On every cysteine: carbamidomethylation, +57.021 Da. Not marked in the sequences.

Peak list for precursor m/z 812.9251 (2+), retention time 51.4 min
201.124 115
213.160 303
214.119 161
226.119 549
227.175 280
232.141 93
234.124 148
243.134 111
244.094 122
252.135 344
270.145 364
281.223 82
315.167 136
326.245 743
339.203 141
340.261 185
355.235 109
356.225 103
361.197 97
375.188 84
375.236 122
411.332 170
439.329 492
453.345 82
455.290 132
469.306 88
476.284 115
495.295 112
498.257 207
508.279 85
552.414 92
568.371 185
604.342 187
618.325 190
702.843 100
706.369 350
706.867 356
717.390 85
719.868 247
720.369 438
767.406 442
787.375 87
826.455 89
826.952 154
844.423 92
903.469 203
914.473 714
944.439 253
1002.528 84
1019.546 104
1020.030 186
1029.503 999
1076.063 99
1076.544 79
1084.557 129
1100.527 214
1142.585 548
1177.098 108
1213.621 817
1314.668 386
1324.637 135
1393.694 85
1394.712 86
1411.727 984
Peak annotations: y8 at 1029.503; y12 at 1411.727; y10 at 1213.621; y7 at 914.473; y9 at 1142.585; y6 at 767.406; y11 at 1314.668; internal-PTA at 270.145; y12^2 13C at 706.867; y12^2 at 706.369; internal-PTA-18 at 252.135; internal-PTALD at 498.257; y5 at 604.342; b2 at 214.119; y3 at 375.236; y4 at 476.284
Possible identities: {"NVPTALDFYQTSLR": 0.99}
Modifications: none | Protein's organism: Galleria mellonella | Cleavage: one end was not made by the enzyme

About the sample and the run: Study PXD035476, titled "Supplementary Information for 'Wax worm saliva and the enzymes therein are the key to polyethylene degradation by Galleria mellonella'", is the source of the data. Source species: Galleria mellonella. Sample details: material: saliva; time: larva; medium: beeswax. The peptides result from digestion with trypsin. Spectra from Q Exactive HF.